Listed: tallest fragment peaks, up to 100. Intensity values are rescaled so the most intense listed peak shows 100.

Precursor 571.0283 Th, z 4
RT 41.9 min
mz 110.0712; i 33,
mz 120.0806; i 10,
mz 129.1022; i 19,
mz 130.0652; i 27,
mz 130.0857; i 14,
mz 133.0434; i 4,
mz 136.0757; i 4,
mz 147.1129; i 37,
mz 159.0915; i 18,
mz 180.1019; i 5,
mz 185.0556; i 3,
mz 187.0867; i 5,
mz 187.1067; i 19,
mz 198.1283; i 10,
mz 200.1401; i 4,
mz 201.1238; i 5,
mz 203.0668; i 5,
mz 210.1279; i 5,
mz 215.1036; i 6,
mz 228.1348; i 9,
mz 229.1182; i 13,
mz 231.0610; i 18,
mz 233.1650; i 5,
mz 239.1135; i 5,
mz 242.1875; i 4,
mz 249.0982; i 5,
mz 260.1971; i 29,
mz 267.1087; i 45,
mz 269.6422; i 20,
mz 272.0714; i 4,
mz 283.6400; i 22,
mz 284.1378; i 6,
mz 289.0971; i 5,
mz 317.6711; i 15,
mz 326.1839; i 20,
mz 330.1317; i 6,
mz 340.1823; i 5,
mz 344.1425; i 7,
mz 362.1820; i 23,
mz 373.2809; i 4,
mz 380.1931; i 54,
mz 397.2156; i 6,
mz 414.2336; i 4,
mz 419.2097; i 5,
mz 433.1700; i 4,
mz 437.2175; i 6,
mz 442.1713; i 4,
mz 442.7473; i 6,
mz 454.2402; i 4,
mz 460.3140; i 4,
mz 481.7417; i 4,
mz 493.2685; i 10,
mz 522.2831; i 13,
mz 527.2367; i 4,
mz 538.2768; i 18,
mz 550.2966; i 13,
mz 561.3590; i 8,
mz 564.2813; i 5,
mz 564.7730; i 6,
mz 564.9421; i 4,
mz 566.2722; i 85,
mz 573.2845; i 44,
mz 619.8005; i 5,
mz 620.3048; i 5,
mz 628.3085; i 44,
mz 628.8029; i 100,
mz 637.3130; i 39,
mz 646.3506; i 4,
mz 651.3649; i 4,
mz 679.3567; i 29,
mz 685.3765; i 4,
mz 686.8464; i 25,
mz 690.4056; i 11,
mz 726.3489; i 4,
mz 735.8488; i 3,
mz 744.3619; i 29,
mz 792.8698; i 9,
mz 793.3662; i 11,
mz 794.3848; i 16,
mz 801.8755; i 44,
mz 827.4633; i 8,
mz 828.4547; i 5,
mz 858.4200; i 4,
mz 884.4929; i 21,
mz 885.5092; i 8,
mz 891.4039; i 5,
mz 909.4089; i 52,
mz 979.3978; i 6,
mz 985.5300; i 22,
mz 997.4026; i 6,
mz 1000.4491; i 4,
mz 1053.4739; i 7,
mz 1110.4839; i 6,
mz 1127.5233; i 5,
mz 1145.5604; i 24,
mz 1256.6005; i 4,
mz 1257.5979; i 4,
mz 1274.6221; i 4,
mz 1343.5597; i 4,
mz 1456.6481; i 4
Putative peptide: HEIWLDDVQC(cam)TGHETSILK, confident
Modified residues: carbamidomethylation on C10 | Formula: C99H153N27O33S | Precursor error: -0.2 ppm | Matched intensity: 80% | Cleavages seen: 17 of 18 | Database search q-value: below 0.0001 | Measured neutral mass: 2280.084 Da
Peak identities:
147.1129  y1
260.1971  y2
373.2809  y3
460.3140  y4
561.3590  y5
690.4056  y6
827.4633  y7
414.2336  y7++
884.4929  y8
442.7473  y8++
985.5300  y9
493.2685  y9++
1145.5604  y10
573.2845  y10++
637.3130  y11++
686.8464  y12++
744.3619  y13++
801.8755  y14++
858.4200  y15++
267.1087  b2
380.1931  b3
566.2722  b4
283.6400  b4++
679.3567  b5
340.1823  b5++
794.3848  b6
909.4089  b7
129.1022  y1-H2O
130.0857  y1-NH3
242.1875  y2-H2O
564.2813  y10-H2O++
564.7730  y10-NH3++
1256.6005  y11-NH3
628.3085  y11-H2O++
628.8029  y11-NH3++
735.8488  y13-NH3++
792.8698  y14-H2O++
793.3662  y14-NH3++
249.0982  b2-H2O
362.1820  b3-H2O
891.4039  b7-H2O
239.1135  a2
538.2768  a4
651.3649  a5
187.1067  int(DV-CO)
200.1401  int(VQ-CO)
201.1238  int(SI)
203.0668  int(DD-CO)
215.1036  int(DV)
228.1348  int(VQ)
229.1182  int(LD)
231.0610  int(DD)
289.0971  int(QC(cam))
330.1317  int(DDV)
344.1425  int(LDD)
110.0712  imm. H
133.0434  imm. C(cam)
159.0915  imm. W
1257.5979  y11-NH3 iso1

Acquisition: Sample source (organism): Scophthalmus maximus. Conditions of this sample: material: liver lipid droplets; time: 48 hours post-injection; treatment: PBS injection (control). Proteolysis: trypsin. The measurements used Q Exactive HF as the mass spectrometer and HCD for fragmentation.